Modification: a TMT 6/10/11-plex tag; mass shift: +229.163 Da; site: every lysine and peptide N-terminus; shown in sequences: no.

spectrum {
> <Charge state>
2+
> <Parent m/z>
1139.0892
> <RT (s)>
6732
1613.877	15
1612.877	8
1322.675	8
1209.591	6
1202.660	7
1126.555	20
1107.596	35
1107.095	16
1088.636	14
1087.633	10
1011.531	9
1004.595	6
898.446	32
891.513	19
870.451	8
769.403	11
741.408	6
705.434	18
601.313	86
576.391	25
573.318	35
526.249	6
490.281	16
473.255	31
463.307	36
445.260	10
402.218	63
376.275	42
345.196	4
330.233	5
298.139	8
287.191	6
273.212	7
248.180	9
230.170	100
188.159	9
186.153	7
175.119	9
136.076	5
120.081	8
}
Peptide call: GDAQPAEIDM(ox)LWEISK
Assignment confidence: strong, 90%
Other candidates: none
Calculated monoisotopic mass: 2276.1764 Da | Bond coverage: 14 of 15 | Observed mass: 2276.164 Da | Order not shown by the fragments: P5-A6
Explained peaks:
| m/z | ion |
|---|---|
| 230.170 | whole tag |
| 287.191 | b_1 |
| 298.139 | int(PAE) |
| 376.275 | y_1 |
| 402.218 | b_2 |
| 445.260 | a_3 |
| 463.307 | y_2 |
| 473.255 | b_3 |
| 526.249 | int(PAEID) |
| 573.318 | a_4 |
| 576.391 | y_3 |
| 601.313 | b_4 |
| 705.434 | y_4 |
| 741.408 | a_6 |
| 769.403 | b_6 |
| 870.451 | a_7 |
| 891.513 | y_5 |
| 898.446 | b_7 |
| 1004.595 | y_6 |
| 1011.531 | b_8 |
| 1087.633 | y_7-CH4SO |
| 1088.636 | y_7-CH4SO isotope |
| 1107.095 | parent-CH4SO++ |
| 1107.596 | parent-CH4SO++ isotope |
| 1126.555 | b_9 |
| 1202.660 | y_8-CH4SO |
| 1209.591 | b_10-CH4SO |
| 1322.675 | b_11-CH4SO |
| 1612.877 | y_12-CH4SO |
| 1613.877 | y_12-CH4SO isotope |

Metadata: The sample is from Drosophila melanogaster. The sample: run type: fraction series; strain: w1118; material: thorax (skeletal muscle), male; mixed conditions: age 1 week and 8 weeks; fraction: 13. The enzyme used for digestion was trypsin. Setup: Orbitrap Fusion, HCD.